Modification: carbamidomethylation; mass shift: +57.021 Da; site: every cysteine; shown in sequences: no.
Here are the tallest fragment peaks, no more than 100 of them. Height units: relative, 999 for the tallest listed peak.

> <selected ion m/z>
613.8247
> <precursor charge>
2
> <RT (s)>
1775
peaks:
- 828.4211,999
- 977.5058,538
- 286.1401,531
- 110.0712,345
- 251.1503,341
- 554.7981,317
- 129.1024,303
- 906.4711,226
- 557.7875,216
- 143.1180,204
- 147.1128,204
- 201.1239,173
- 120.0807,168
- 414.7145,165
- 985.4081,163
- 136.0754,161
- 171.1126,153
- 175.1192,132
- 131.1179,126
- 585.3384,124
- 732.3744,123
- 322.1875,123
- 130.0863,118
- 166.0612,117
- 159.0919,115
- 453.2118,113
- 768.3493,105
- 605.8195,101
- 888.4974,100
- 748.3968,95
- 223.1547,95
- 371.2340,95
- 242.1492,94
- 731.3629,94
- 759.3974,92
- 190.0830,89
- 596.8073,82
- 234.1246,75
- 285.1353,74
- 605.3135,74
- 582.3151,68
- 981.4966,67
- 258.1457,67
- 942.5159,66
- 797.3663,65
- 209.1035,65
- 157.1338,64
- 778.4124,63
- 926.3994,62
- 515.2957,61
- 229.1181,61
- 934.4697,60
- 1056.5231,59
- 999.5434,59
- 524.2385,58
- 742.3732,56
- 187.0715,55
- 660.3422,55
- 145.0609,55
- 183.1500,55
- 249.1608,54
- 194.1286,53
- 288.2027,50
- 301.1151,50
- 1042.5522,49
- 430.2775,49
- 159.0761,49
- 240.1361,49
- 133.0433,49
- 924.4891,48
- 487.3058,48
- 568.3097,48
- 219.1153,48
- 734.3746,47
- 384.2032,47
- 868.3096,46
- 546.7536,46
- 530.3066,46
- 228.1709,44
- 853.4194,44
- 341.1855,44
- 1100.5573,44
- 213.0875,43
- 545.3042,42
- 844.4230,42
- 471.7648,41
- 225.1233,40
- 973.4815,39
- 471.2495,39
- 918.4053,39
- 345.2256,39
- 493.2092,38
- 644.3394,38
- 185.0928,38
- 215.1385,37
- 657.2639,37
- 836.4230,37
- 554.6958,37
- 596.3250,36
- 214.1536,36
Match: GLDIPSEGSPVR
Confidence in the match: 99%
Elemental formula: C52H87N15O19
Monoisotopic mass: 1225.6303 Da
Precursor mass error: +3.7 ppm
Share of listed intensity explained: 27%
Bond coverage: 8 of 11
Precursor neutral mass: 1225.635 Da
Order not fixed by the main ion series: G1-L2, G8-S9, P10-V11
Annotated peaks:
m/z 143.1180: a2
m/z 171.1126: b2
m/z 175.1192: y1
m/z 258.1457: a3
m/z 286.1401: b3
m/z 371.2340: y3
m/z 414.7145: y8^2
m/z 471.2495: y9^2
m/z 515.2957: y5
m/z 605.3135: prec-NH3^2
m/z 605.8195: prec-NH3^2 13C
m/z 644.3394: y6
m/z 731.3629: y7
m/z 828.4211: y8
m/z 924.4891: y9-NH3
m/z 1056.5231: y10

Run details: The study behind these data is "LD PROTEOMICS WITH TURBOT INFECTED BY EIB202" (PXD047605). The specimen is from Scophthalmus maximus. Recorded for this sample: material: liver lipid droplets; time: 48 hours post-injection; treatment: PBS injection (control). Digestion enzyme: trypsin. Spectra were recorded on Q Exactive HF using HCD fragmentation.